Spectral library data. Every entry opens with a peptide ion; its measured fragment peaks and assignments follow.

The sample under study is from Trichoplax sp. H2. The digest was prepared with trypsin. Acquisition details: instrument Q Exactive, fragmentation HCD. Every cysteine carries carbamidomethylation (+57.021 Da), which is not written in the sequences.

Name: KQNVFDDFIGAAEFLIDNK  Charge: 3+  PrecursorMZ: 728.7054
173.091:16 [int. AE-CO]
175.117:8
186.123:9
199.180:8
201.086:35 [int. AE]
201.122:25
226.118:15
231.060:7 [int. DD]
233.163:20
244.128:19 [y2-NH3]
261.155:91 [y2]
263.101:15 [int. FD]
329.145:9 [int. GAAE]
348.154:17 [int. AEF]
359.156:8 [y3-NH3]
376.181:85 [y3]
378.126:28 [int. FDD]
390.201:8 [int. EFL]
461.239:8 [int. AEFL]
470.272:29 [b4]
489.265:68 [y4]
568.786:8
582.785:8 [b10++]
584.273:12
589.296:22
602.350:38 [y5]
617.340:14 [b5]
618.306:8 [b11++]
732.368:16 [b6]
749.419:56 [y6]
847.391:50 [b7]
860.447:7 [y7-H2O]
878.463:35 [y7]
949.489:38 [y8]
977.440:7 [b8-NH3]
994.459:100 [b8]
1020.508:17
1077.550:87 [y10]
1107.536:15 [b9]
1164.545:12
Conf.: confident, 99%

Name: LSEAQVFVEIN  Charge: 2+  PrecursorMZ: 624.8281
87.056:31 [imm(N)]
96.753:8
96.759:22
101.071:7 [imm(Q)]
102.055:25 [imm(E)]
110.072:8
120.081:78 [imm(F)]
128.371:6
129.102:13
133.061:100 [y1]
136.075:33
147.112:11
148.506:6
171.639:6
173.128:11 [a2]
175.118:13
185.128:6
187.143:12
201.124:14 [b2]
207.114:11
213.087:8
219.148:12 [int. VF-CO]
229.117:12 [y2-NH3]
233.165:10
246.144:31 [y2]
247.143:9 [int. VF]
376.185:15 [int. FVE]
401.203:6 [b4]
529.264:7 [b5]
1042.584:7
Conf.: confident, 99%

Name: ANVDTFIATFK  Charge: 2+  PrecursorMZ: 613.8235
86.097:100 [imm(L/I)]
96.756:15
101.071:8
102.055:9
120.081:23 [imm(F)]
129.102:18 [y1-H2O]
136.076:15
141.065:10
147.113:17 [y1]
158.093:4 [a2]
159.076:5
169.060:16 [b2-NH3]
173.129:15
175.119:17
183.149:9
186.087:55 [b2]
186.123:5
187.071:4
199.181:15
201.123:13
202.082:13
211.143:4
217.082:4 [int. DT]
237.123:10
240.134:10
300.154:15
367.235:4
369.175:7
387.191:4
388.147:9
466.264:8 [y4]
484.208:4 [b5-NH3]
501.230:4 [b5]
671.418:9
698.386:4
742.451:7
813.454:4
814.447:10
827.460:4 [y7]
942.482:10 [y8]
Conf.: confident, 99%